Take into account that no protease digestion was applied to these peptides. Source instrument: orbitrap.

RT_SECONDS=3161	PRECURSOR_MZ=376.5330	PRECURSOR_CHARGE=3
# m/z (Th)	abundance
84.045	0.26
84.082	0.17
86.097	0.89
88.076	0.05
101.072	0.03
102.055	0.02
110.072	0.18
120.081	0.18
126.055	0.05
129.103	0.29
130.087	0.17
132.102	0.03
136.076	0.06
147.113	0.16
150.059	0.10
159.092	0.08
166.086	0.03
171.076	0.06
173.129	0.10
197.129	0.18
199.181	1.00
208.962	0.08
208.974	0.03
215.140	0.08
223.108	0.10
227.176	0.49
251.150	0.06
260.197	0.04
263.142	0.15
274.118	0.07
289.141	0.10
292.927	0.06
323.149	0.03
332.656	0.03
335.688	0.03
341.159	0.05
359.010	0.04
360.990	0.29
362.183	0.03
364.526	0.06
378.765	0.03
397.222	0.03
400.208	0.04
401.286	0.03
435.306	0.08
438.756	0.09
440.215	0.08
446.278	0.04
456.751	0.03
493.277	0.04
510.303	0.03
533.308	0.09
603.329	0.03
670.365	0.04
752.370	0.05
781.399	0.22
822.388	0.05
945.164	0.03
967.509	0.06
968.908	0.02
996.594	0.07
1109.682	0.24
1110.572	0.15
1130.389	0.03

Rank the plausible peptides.
  QSLEHSWIK 0.99

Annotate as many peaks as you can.
84.045,Imm-E-H2O
84.082,Imm-K-NH3
86.097,Imm-L/I
101.072,a(1)+
102.055,Imm-E
110.072,Imm-H
129.103,y(1)-H2O+
130.087,y(1)-NH3+
147.113,y(1)+
159.092,Imm-W
260.197,y(2)+
289.141,b(5)-H2O++
332.656,b(6)-H2O++
335.688,y(5)++
400.208,y(6)++
440.215,b(4)-H2O+
446.278,y(3)+
456.751,y(7)++
533.308,y(4)+
670.365,y(5)+
781.399,y(6)-H2O+

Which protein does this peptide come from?
Death-associated protein kinase 3 (DAPK3, O43293), residues 268 to 276.

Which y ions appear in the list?
y1, y2, y3, y4, y5, y6 and y7.

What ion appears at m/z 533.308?
Assignment for m/z 533.308: y(4)+, i.e. the last 4 residues (SWIK), charge 1+.